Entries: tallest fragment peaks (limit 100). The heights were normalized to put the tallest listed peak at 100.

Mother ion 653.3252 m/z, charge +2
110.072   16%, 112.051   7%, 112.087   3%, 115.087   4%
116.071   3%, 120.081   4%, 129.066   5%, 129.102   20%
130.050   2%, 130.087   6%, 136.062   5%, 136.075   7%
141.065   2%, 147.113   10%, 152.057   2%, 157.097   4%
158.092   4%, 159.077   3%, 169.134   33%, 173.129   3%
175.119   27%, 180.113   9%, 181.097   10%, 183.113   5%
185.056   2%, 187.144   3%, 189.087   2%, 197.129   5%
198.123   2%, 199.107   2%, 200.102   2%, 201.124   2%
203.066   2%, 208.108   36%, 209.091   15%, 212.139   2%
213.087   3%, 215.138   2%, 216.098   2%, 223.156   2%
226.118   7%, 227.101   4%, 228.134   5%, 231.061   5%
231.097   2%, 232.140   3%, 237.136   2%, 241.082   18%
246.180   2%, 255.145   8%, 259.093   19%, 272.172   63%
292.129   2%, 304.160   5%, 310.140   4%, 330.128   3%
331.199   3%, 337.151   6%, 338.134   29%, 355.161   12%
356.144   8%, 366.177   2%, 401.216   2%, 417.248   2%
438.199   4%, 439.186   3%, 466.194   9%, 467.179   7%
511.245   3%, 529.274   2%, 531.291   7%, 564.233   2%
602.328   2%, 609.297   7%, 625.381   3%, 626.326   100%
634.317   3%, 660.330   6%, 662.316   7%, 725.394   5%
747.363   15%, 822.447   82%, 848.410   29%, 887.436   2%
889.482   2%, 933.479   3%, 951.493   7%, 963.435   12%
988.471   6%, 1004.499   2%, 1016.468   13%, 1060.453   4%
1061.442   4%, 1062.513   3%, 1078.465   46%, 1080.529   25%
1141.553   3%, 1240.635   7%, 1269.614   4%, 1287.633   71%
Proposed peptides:
- QPEEPVPQEPR (0.99)
Elemental formula: C56H88N16O20; Monoisotopic mass: 1304.6361 Da; Precursor error: -0.2 ppm; Share of listed intensity explained: 57%; Cleavages seen: 9 of 10; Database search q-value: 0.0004
Annotated peaks: 626.33 y5+; 822.45 y7+; 272.17 y2+; 208.11 b2-H2O+; 169.13 int PV-CO; 338.13 b3-NH3+; 175.12 y1+; 1080.53 y9+; 259.09 int EE; 241.08 int EE-H2O; 209.09 b2-NH3+; 1016.47 b9-H2O+; 355.16 b3+; 466.19 b4-H2O+; 356.14 int PEE; 255.15 y2-NH3+; 951.49 y8+; 662.32 b6-H2O+; 226.12 b2+; 467.18 b4-NH3+; 609.30 y5-NH3+; 337.15 b3-H2O+; 725.39 y6+; 197.13 int PV; 227.10 int PE; 158.09 y1-NH3+; 933.48 y8-H2O+; 1062.51 y9-H2O+; 112.09 imm(R-NH3); 199.11 int PE-CO; 198.12 a2+; 401.22 y3+; 564.23 b5-NH3+; 529.27 y4+; 231.10 int EE-CO

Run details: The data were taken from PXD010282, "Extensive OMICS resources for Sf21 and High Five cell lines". Species listed for the study: Spodoptera frugiperda and Trichoplusia ni. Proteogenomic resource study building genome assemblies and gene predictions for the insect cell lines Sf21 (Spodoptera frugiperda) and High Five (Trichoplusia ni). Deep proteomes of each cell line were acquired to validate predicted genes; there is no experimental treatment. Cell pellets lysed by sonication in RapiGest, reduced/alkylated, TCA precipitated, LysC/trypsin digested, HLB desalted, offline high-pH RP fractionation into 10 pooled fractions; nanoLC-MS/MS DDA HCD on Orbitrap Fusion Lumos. Recorded for this sample: strain: Sf21; material: cells; extract: tryptic peptides, high pH reversed-phase prefractionated; method: MaxQuant Andromeda peak list, HCD FTMS. The proteins had been digested by trypsin. Note that fragments of known charge are reported as if singly charged.